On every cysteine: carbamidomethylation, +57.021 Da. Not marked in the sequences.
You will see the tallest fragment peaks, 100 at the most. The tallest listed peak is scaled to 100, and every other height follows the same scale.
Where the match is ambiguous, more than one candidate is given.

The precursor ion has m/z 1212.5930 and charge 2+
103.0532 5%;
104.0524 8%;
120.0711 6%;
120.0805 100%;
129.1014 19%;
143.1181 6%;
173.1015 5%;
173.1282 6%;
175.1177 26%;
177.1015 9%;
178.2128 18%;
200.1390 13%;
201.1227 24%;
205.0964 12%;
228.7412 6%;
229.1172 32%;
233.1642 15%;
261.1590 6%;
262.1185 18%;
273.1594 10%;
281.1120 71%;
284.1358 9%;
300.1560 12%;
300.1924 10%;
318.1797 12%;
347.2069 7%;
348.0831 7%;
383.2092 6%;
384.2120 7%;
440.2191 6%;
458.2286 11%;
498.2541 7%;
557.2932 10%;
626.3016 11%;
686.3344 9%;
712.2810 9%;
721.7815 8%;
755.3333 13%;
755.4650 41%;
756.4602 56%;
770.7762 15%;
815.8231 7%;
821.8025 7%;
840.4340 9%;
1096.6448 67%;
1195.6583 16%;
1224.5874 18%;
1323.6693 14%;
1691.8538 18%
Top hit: SLVESGCPASIVNELIENAHER (0.90)
Modifications: only the fixed ones; Chemical formula: C101H166N30O37S; Monoisotopic mass: 2423.1751 Da; Precursor error: -1.5 ppm; Intensity explained: 18%; Cleavages seen: 8 of 21; Neutral mass: 2423.171 Da; Residues whose order the peaks leave open: S1-L2, E4-C7, P8-I11, N13-I16, N18-E21
Assigned peaks: 175.1177 is y1, 626.3016 is y5, 755.3333 is y6, 1224.5874 is y10, 1323.6693 is y11, 1691.8538 is y15, 201.1227 is b2, 300.1924 is b3, 498.2541 is b5-H2O, 173.1282 is a2

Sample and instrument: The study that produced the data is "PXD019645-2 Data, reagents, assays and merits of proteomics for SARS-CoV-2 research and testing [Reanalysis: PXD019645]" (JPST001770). Digested with trypsin. The data come from Orbitrap Fusion Lumos.